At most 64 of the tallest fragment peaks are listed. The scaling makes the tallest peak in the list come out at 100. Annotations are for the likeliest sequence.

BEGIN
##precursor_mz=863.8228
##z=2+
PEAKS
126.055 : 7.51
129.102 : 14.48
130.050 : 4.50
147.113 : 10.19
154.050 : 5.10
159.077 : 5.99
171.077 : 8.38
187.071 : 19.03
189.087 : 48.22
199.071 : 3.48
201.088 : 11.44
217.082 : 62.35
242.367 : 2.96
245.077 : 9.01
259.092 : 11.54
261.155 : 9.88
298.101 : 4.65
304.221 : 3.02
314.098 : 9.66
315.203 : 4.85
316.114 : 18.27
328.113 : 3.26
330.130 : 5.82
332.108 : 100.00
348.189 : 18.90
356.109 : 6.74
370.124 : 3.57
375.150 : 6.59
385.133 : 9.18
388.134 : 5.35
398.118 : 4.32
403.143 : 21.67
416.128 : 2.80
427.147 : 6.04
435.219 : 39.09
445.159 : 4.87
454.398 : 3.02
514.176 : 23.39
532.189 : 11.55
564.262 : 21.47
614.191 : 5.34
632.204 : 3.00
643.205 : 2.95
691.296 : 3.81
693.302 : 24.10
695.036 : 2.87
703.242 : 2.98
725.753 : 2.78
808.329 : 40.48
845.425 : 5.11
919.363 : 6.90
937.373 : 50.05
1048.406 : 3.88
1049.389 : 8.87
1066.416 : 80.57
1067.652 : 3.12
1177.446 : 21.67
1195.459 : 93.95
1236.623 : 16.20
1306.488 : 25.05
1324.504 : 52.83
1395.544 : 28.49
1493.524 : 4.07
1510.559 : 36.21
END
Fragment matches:
y1 +K	147.113
y2 +N	261.155
y3 +S	348.189
y4 +S	435.219
y5 +E	564.262
y6 +E	693.302
y7 +D	808.329
y8 +E	937.373
y9 +E	1066.416
y10 +E	1195.459
y11 +E	1324.504
y12 +A	1395.544
y13 +D	1510.559
b2 +SE	217.082
b3 +D	332.108
b4 +A	403.143
b5 +E	532.189
y1-H2O	129.102
y8-H2O	919.363
y9-H2O	1048.406
y9-NH3	1049.389
y10-H2O	1177.446
y11-H2O	1306.488
y13-NH3	1493.524
b2-H2O	199.071
b3-H2O	314.098
b4-H2O	385.133
b5-H2O	514.176
a2	189.087
a4	375.150
internal DA-CO	159.077
internal DA	187.071
internal AE	201.088
internal ED	245.077
internal EE	259.092
internal EDA-H2O	298.101
internal EDA	316.114
internal AEE	330.130
internal EEE-H2O	370.124
internal EEE	388.134
internal EDAE	445.159
Leading candidate: SEDAEEEEDEESSNK
Estimated probability: 99%
Elemental formula: C65H99N17O38
Monoisotopic mass: 1725.6337 Da
Mass error: -1.5 ppm
Share of listed intensity explained: 90%
Bonds covered: 13 of 14
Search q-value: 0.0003
Observed mass: 1725.631 Da
Order taken from the database: S1-E2

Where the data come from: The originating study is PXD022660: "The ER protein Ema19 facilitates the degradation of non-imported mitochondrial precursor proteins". The study covers Chlamydomonas reinhardtii and Saccharomyces cerevisiae. Cleavage enzyme: trypsin. Spectra were acquired on Q Exactive HF. The peak lists were processed by MaxQuant, which moves fragments of known charge to their 1+ m/z.